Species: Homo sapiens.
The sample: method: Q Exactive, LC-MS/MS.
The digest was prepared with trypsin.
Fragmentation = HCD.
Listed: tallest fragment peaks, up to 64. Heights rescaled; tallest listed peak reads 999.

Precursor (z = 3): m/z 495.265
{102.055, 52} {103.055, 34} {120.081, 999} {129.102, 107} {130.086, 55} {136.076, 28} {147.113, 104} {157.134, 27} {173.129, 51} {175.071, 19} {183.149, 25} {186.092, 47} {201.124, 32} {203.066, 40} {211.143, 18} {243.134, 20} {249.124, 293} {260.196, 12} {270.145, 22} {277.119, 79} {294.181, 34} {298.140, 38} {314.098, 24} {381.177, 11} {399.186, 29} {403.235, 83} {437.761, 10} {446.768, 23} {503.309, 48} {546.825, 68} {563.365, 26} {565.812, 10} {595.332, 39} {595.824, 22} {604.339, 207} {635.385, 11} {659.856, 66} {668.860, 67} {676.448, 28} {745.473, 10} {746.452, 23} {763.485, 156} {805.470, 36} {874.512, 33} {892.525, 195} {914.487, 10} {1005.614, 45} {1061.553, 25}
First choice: FEN[+0.9840]SIESLRLFK [0.99]
Elemental formula: C68H106N16O21
Monoisotopic mass: 1482.7718 Da
Intensity explained: 86%
Backbone bonds with an ion: 10 of 11
Protein's organism: Homo sapiens
Order not fixed by the main ion series: R9-L10
Explained peaks:
{102.055, 52}(imm E) {103.055, 34}(none) {120.081, 999}(imm F) {129.102, 107}(y1-H2O) {130.086, 55}(y1-NH3) {136.076, 28}(none) {147.113, 104}(y1) {157.134, 27}(none) {173.129, 51}(SI-CO internal) {175.071, 19}(N[+0.9840]S-CO internal) {183.149, 25}(none) {186.092, 47}(none) {201.124, 32}(SI internal) {203.066, 40}(N[+0.9840]S internal) {211.143, 18}(none) {243.134, 20}(IE internal) {249.124, 293}(a2) {260.196, 12}(none) {270.145, 22}(none) {277.119, 79}(b2) {294.181, 34}(y2) {298.140, 38}(none) {314.098, 24}(none) {381.177, 11}(none) {399.186, 29}(none) {403.235, 83}(none) {437.761, 10}(y7-H2O²⁺) {446.768, 23}(y7²⁺) {503.309, 48}(y8²⁺) {546.825, 68}(y9²⁺) {563.365, 26}(y4) {565.812, 10}(none) {595.332, 39}(y10-H2O²⁺) {595.824, 22}(y10-NH3²⁺) {604.339, 207}(y10²⁺) {635.385, 11}(none) {659.856, 66}(y11-H2O²⁺) {668.860, 67}(y11²⁺) {676.448, 28}(y5) {745.473, 10}(y6-H2O) {746.452, 23}(y6-NH3) {763.485, 156}(y6) {805.470, 36}(none) {874.512, 33}(y7-H2O) {892.525, 195}(y7) {914.487, 10}(none) {1005.614, 45}(y8) {1061.553, 25}(none)